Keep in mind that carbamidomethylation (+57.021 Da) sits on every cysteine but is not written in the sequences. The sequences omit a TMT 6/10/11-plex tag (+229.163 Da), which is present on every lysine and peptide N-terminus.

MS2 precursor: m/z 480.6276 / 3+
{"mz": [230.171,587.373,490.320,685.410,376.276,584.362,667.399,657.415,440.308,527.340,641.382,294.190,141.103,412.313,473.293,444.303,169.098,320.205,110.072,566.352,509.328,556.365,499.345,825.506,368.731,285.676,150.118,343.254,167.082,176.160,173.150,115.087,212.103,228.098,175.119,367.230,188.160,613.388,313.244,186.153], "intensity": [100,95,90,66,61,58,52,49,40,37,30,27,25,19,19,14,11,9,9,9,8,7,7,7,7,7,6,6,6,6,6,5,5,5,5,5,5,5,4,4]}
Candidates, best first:
1) PLSGTPAPNK (near certain)
Error: +4.2 ppm | Explained intensity: 88% | Bond coverage: 7 of 9 | Protein match: Myozenin-1 (Myoz1, Q9JK37) | Location: 2-11 | Taxon: Mus musculus | Observed mass: 1438.861 Da
Fragment assignments: y(1) = 376.276, y(2) = 490.320, y(3) = 587.373, y(3)^2+ = 294.190, b(2) = 440.308, b(3) = 527.340, b(4) = 584.362, b(5) = 685.410, y(2)-NH3 = 473.293, y(3)-NH3^2+ = 285.676, y(4)-NH3 = 641.382, b(3)-H2O = 509.328, b(4)-H2O = 566.352, b(5)-H2O = 667.399, a(2) = 412.313, a(3) = 499.345, a(4) = 556.365, a(5) = 657.415, internal PA-CO = 141.103, internal PA = 169.098, internal PN = 212.103, whole tag = 230.171

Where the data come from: Species of origin: Mus musculus. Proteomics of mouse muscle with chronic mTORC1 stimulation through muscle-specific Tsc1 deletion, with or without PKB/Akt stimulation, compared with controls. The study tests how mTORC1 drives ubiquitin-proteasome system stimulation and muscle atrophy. The sample: material: skeletal muscle. Digestion of the proteins employed trypsin. MS/MS acquired on Q Exactive HF.